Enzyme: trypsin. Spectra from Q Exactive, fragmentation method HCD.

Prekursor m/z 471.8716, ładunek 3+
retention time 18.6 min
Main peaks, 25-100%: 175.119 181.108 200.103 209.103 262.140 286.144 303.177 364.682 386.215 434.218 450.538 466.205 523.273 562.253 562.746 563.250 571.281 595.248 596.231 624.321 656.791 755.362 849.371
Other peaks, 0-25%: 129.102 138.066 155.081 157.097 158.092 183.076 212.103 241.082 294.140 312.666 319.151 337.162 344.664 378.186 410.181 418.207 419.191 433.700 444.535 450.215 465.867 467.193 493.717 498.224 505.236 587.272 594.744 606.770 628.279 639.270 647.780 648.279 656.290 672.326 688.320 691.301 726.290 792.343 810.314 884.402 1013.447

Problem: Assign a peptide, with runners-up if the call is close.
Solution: HAQEEMTHM(ox)QR
P(correct): 90%

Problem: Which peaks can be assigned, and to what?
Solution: 158.092 (y1-NH3) | 175.119 (y1) | 181.108 (a2) | 209.103 (b2) | 262.140 (y4-CH4SO^2) | 294.140 (y4^2) | 303.177 (y2) | 312.666 (y5-CH4SO^2) | 319.151 (b3-H2O) | 337.162 (b3) | 344.664 (y5^2) | 378.186 (y6-CH4SO^2) | 386.215 (y3-CH4SO) | 410.181 (y6^2) | 450.215 (y3) | 450.538 (parent-CH4SO^3) | 465.867 (parent-H2O^3) | 466.205 (b4) | 523.273 (y4-CH4SO) | 587.272 (y4) | 594.744 (y9-NH3^2) | 595.248 (b5) | 624.321 (y5-CH4SO) | 688.320 (y5) | 726.290 (b6) | 755.362 (y6-CH4SO) | 810.314 (b7-NH3) | 884.402 (y7-CH4SO) | 1013.447 (y8-CH4SO)

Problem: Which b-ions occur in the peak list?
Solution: b2, b3, b4, b5 and b6.

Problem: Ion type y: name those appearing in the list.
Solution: y1, y2, y3, y4, y5 and y6.

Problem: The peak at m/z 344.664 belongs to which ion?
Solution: Assignment for m/z 344.664: y5^2, i.e. the last 5 residues (THMQR), charge 2+.